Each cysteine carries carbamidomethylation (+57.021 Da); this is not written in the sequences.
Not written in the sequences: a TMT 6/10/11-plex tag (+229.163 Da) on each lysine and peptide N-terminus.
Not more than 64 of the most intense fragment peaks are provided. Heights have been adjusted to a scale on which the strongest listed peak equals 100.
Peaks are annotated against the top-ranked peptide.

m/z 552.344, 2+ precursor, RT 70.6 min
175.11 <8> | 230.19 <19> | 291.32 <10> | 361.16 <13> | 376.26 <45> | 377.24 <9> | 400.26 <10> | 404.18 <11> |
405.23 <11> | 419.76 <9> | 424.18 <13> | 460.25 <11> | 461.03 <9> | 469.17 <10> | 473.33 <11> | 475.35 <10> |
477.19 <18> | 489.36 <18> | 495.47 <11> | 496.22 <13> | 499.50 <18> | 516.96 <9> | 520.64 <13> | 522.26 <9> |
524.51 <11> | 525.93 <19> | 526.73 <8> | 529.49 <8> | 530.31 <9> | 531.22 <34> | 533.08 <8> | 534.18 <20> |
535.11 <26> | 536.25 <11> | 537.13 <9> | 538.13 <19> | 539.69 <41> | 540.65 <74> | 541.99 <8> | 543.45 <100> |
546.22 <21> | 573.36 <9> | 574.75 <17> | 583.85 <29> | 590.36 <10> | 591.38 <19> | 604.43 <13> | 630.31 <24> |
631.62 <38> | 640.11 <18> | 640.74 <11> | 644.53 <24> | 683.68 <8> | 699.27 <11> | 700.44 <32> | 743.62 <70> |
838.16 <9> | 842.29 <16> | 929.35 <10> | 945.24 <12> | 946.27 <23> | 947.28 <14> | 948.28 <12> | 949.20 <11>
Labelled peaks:
| m/z | ion |
|---|---|
| 543.45 | precursor-H2O^2+ |
| 743.62 | y7 |
| 531.22 | b3 |
| 644.53 | y6 |
| 630.31 | b4 |
| 361.16 | y3 or b1 |
| 460.25 | b2 |
| 573.36 | y5 |
| 175.11 | y1 |
Potential peptides:
#1 MVAVLVSR, 99%
Chemical formula: C46[13C]4H91N12[15N]O12S | Calculated mass: 1102.6735 Da | Intensity explained: 25% | Backbone bonds with an ion: 5 of 7 | Taxon: Homo sapiens | Precursor neutral mass: 1102.673 Da

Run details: The sample was prepared from Homo sapiens. The sample: run type: fraction series; material: hiPSC-derived pancreatic endocrine cells and adult pancreatic islets (mixed in TMT pool); extract: basic pH reversed-phase peptide fraction. The peptides come from proteins digested with trypsin. Measured on Orbitrap Fusion (CID). Low-resolution MS/MS; allow 0.5 m/z on fragment masses.